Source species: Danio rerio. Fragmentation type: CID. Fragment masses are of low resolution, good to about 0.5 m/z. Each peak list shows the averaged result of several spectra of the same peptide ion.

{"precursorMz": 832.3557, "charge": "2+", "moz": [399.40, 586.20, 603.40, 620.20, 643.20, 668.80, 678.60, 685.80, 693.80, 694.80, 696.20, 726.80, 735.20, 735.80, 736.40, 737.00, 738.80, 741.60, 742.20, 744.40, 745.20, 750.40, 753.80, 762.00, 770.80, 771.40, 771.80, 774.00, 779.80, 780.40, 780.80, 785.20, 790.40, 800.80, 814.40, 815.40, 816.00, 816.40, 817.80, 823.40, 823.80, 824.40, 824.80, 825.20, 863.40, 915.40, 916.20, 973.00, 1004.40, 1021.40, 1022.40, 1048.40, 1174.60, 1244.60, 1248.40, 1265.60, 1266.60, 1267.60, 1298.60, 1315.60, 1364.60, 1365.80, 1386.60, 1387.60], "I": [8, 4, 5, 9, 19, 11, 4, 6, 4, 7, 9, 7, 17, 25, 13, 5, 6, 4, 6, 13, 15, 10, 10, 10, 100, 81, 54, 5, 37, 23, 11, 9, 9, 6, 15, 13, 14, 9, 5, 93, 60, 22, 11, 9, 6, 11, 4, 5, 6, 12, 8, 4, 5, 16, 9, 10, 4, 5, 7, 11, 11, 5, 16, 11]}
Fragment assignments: 620.20 -> y7+ | 863.40 -> y9+ | 1021.40 -> y11+ | 1265.60 -> y13+ | 1364.60 -> y14+ | 399.40 -> b4+ | 643.20 -> b6+ | 915.40 -> b9+ | 1244.60 -> b12+ | 1315.60 -> b13+ | 1386.60 -> b14+ | 1004.40 -> y11-NH3+ | 1298.60 -> b13-NH3+ | 823.40 -> precursor-H2O++ | 1022.40 -> y11+ isotope | 1266.60 -> y13+ isotope | 1387.60 -> b14+ isotope
Shortlist:
1. GNQVDEGTNEEAAATAS (confidence 0.99)
PTMs: none; Elemental formula: C64H102N20O32; Theoretical neutral mass: 1662.6969 Da; Matched intensity: 26%; Order not fixed by the main ion series: G1-Q3, D5-E6, G7-T8, E11-A12, T15-S17